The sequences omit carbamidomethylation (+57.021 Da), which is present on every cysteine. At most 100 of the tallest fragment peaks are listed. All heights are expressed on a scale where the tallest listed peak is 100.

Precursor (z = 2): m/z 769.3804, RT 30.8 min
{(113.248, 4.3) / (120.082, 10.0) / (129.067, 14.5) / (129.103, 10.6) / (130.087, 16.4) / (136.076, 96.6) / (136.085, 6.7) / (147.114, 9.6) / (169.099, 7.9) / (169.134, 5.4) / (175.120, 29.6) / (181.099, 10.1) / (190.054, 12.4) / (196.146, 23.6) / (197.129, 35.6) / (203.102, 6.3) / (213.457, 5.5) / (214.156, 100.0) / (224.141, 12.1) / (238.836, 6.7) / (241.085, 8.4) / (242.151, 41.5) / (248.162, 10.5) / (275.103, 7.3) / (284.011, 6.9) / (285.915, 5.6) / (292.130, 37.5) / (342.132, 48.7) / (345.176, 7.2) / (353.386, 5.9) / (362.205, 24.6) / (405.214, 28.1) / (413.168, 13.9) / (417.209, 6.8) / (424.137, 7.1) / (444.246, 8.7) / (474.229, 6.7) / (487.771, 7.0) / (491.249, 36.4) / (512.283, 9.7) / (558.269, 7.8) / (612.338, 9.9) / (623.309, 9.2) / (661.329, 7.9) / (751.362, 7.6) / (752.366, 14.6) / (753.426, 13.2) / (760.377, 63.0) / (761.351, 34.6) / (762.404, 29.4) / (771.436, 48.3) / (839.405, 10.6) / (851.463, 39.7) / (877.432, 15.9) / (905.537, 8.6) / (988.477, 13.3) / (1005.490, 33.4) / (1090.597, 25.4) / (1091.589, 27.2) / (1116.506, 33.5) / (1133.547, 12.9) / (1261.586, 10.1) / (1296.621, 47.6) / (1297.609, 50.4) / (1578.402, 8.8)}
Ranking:
1. QIYQQDSAIENTK (confidence 0.99)
Modifications: none | Elemental formula: C65H104N18O25 | Theoretical neutral mass: 1536.7420 Da | Mass error: +2.8 ppm | Protein match: Coiled-coil domain-containing protein 122 (CCDC122, Q5T0U0) | Residues: 75-87 | Order not shown by the fragments: Q1-I2, S7-I9
Matched peaks: y(1)-H2O at 129.103, y(1)-NH3 at 130.087, Y immonium at 136.076, y(1) at 147.114, a(2) at 214.156, b(2)-H2O at 224.141, b(2) at 242.151, y(2) at 248.162, internal YQ at 292.130, y(3)-NH3 at 345.176, y(3) at 362.205, b(3) at 405.214, y(4) at 491.249, y(10)-H2O++ at 558.269, b(5) at 661.329, p-H2O++ at 760.377, y(7) at 762.404, y(8) at 877.432, y(9) at 1005.490, y(10) at 1133.547, y(11) at 1296.621

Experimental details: In terms of species, the sample is from Homo sapiens. Peptides were produced with trypsin as the protease. How were the ions fragmented? By HCD.